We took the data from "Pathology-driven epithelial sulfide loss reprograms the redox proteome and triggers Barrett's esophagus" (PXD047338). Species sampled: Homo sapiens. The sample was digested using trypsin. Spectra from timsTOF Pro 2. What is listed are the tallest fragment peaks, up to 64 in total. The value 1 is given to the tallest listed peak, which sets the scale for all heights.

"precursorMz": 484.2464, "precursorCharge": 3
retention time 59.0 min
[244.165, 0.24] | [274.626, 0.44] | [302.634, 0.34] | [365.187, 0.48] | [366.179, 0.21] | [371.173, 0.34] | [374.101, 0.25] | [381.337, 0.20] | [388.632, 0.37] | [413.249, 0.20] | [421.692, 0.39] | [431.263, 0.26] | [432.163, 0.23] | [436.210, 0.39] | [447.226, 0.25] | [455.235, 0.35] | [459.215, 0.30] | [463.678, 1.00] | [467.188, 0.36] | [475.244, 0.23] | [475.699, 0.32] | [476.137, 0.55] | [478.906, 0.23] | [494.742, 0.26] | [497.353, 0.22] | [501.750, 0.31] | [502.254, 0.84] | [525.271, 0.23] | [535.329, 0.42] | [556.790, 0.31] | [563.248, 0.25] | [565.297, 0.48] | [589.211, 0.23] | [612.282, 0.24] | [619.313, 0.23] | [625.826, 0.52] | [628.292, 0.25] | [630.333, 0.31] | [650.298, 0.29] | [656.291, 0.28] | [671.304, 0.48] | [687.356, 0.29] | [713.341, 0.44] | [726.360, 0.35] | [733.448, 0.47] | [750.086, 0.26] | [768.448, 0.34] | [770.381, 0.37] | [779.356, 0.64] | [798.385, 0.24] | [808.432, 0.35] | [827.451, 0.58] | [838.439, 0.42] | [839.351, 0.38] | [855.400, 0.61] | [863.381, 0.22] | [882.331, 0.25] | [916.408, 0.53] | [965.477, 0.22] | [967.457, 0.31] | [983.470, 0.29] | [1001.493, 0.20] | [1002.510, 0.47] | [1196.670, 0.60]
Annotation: 535.329: y4, 1001.493: y8, 565.297: y9²⁺ +K, 455.235: y11³⁺ +SF, 779.356: b7, 916.408: b8 +H, 770.381: y6-NH3, 983.470: y8-H2O, 556.790: y9-NH3²⁺, 630.333: y10-NH3²⁺
Possible peptides: {"SSFKDVDHLFQK": 0.90}
Formula: C66H99N17O20 | Calculated mass: 1449.7252 Da | Error: -5.4 ppm | Taxon: Homo sapiens | Neutral mass: 1449.717 Da